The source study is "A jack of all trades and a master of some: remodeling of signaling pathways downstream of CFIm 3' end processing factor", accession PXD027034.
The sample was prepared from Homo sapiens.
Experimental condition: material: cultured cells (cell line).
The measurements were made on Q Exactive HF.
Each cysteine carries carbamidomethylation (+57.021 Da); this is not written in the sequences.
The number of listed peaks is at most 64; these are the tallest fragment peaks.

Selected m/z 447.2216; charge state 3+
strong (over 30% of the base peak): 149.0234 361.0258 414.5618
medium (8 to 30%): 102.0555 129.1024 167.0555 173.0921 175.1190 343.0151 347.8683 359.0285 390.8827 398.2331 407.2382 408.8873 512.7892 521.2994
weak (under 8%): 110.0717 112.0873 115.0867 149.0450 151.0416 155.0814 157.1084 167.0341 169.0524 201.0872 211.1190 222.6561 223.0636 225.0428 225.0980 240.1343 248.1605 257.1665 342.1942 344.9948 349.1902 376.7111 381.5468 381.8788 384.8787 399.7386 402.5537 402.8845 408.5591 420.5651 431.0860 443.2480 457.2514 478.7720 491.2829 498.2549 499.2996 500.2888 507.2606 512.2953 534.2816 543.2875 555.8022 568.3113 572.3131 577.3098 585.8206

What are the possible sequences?
#1 AEKDRES[Phospho]LRR (confident)

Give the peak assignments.
y1 175.1190; y3(2+) 222.6561; b2 201.0872; y1-H2O 157.1084; y4-H3PO4(2+) 257.1665; y6-H3PO4(2+) 399.7386; y7-H3PO4(2+) 457.2514; y8-H3PO4(2+) 521.2994; y9-H3PO4(2+) 585.8206; b9-H3PO4(2+) 534.2816; a2 173.0921; precursor-H3PO4(3+) 414.5618; imm(E) 102.0555; imm(R-NH3) 112.0873